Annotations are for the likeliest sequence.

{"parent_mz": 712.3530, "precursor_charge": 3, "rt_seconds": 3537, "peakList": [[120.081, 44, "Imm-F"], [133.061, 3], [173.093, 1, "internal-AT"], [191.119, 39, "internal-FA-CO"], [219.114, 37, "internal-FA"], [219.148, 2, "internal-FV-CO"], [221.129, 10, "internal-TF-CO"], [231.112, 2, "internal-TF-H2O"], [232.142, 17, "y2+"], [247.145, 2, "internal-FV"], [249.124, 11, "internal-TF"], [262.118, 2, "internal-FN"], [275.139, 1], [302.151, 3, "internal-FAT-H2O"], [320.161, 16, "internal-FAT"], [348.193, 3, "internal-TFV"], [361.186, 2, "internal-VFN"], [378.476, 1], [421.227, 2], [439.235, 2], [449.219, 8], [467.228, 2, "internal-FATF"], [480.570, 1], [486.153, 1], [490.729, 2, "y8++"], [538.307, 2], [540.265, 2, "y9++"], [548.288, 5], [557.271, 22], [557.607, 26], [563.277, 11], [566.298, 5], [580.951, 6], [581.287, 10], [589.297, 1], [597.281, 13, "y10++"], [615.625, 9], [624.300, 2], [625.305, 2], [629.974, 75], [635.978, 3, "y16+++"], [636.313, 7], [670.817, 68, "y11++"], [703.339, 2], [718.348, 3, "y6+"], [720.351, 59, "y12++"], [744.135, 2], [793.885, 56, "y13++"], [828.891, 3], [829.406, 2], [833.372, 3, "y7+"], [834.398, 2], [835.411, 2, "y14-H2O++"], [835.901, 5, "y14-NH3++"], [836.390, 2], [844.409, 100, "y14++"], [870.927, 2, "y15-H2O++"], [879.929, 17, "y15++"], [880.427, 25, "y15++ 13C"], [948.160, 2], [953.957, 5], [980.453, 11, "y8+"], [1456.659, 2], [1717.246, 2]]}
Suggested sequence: TKFATFVFNVFDENKDGR
How sure: good, 85%
Next best: TFKATFVFNVFDENKDGR, speculative, 5%
The peaks leave doubt about the order of one residue pair.
Theoretical neutral mass: 2134.0484 Da
Error: -5.2 ppm
Intensity explained: 71%
Backbone bonds with an ion: 12 of 17
Species: Homo sapiens
Measured neutral mass: 2134.037 Da
Stretches of unproven order: T1-K2, E13-D16, G17-R18

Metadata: The specimen is from Homo sapiens. Method used for fragmentation: HCD.